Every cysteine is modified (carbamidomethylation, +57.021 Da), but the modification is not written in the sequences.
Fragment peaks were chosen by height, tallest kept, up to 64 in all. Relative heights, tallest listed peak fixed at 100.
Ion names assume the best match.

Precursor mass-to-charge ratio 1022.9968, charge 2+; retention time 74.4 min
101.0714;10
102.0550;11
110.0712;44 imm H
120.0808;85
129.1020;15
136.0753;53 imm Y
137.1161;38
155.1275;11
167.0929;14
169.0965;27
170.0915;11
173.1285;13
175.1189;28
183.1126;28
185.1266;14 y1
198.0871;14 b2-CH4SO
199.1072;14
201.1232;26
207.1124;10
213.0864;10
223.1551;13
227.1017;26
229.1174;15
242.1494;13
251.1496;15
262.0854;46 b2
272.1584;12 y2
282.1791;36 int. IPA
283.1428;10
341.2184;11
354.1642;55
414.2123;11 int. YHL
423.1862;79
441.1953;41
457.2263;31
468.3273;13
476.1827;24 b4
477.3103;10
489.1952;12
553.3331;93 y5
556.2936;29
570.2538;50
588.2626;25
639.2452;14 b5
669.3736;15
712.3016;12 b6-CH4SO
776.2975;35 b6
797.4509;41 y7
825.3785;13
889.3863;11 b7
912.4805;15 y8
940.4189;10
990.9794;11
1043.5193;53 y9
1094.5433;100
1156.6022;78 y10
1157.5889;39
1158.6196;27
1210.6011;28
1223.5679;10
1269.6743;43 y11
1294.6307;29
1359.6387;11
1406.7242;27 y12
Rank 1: NM[+15.9949]VDYHLIMDMIPAISR[+10.0083]
How sure: almost certain
Mods: oxidation on M2 and a heavy SILAC label on R17; Calculated mass: 2043.9819 Da; Error: -1.4 ppm; Share of listed intensity explained: 38%; Backbone bonds with an ion: 11 of 16; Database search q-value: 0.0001; Protein match: RNA cytidine acetyltransferase (NAT10, Q9H0A0); Residues: 831-847; Organism: Homo sapiens; Measured neutral mass: 2043.979 Da; Order not shown by the fragments: N1-M2, V3-D4, M11-I12, P13-I15

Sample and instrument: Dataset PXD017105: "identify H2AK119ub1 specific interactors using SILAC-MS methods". The specimen is from Homo sapiens. Sample details: strain: HEK293T; material: nuclear extract pull-down; extract: mononucleosome pull-down, in-gel digest; bait: H2AK119ub1 mononucleosome and unmodified H2A mononucleosome mixed. Digestion protease: trypsin. Instrument: Q Exactive, HCD.